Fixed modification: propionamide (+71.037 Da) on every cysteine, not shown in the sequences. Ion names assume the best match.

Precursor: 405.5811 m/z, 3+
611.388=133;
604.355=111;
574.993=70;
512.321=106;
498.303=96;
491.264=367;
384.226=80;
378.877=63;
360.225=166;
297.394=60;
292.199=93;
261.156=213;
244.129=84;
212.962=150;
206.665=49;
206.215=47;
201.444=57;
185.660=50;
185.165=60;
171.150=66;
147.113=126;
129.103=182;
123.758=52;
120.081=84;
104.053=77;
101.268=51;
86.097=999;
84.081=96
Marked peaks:
mz,ion
84.081,imm. K-NH3
86.097,imm. L/I
104.053,imm. M
129.103,y1-H2O
147.113,y1
244.129,y2-NH3
261.156,y2
360.225,y3
491.264,y4
498.303,b6
604.355,y5
611.388,b7
Call: VKGVGGIIMVNK
Confidence: confident
Mods: none; Mass error: -0.2 ppm; Explained intensity: 70%; Bonds covered: 6 of 11; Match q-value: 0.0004; Source protein: Isoaspartyl peptidase/L-asparaginase (ASRGL1, Q32LE5); Location: 259-270; Order not fixed by the main ion series: V1-G6

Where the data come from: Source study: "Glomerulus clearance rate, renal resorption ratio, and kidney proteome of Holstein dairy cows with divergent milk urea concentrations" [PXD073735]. The sample under study is from Bos taurus. The study asks why Holstein dairy cows with high milk urea concentrations have lower renal clearance of urea, uric acid and creatinine. It compares renal clearance and the kidney cortex and medulla proteome of 9 high-milk-urea cows with 9 low-milk-urea cows kept on the same diet. Experimental condition: strain: German Holstein; material: kidney cortex and medulla; medium: total mixed ration, 15% crude protein. Digestion of the proteins employed trypsin. Run on Q Exactive HF.